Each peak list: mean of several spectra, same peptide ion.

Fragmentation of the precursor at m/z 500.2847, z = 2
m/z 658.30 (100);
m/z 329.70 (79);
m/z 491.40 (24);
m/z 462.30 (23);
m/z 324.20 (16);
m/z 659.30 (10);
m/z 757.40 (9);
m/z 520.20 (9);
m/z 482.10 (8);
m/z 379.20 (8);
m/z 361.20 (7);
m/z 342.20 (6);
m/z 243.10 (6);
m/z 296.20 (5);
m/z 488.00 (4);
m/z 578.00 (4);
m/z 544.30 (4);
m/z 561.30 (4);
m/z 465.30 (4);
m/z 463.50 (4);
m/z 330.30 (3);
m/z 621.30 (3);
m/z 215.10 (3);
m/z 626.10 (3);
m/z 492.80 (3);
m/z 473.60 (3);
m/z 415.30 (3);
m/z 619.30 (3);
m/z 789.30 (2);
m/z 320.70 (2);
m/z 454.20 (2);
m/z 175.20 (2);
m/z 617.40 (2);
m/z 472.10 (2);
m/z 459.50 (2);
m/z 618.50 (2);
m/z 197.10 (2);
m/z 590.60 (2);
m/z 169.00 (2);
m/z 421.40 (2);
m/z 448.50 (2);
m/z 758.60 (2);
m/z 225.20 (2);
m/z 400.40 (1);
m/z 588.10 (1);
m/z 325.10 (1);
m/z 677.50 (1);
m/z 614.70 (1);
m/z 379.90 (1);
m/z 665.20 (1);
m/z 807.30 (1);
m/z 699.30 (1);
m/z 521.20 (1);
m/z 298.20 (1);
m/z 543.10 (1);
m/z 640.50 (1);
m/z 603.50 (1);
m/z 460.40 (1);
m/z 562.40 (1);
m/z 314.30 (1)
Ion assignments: 175.20 is y1 +R | 361.20 is y2 +W | 462.30 is y3 +T | 561.30 is y4 +V | 658.30 is y5 +P | 329.70 is y5^2+ | 757.40 is y6 +V | 379.20 is y6^2+ | 243.10 is b2 +EI | 342.20 is b3 +V | 544.30 is y4-NH3 | 324.20 is b3-H2O | 520.20 is b5-H2O | 621.30 is b6-H2O | 215.10 is a2 | 491.40 is prec-H2O^2+ | 521.20 is b5-H2O 13C | 562.40 is y4 13C | 659.30 is y5 13C | 758.60 is y6 13C
Peptide call: EIVPVTWR, probability 99%
Modifications: none; Chemical formula: C47H74N12O12; Theoretical neutral mass: 998.5549 Da; Explained intensity: 78%; Bond coverage: 6 of 7; From protein: Mitochondrial import receptor subunit tom22 (tom22, O13813); Residues: 60-67; Taxon: Schizosaccharomyces pombe

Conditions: The sample is from Schizosaccharomyces pombe. The fragments were produced by CID. Fragments were measured at unit resolution, so match them within 0.5 m/z.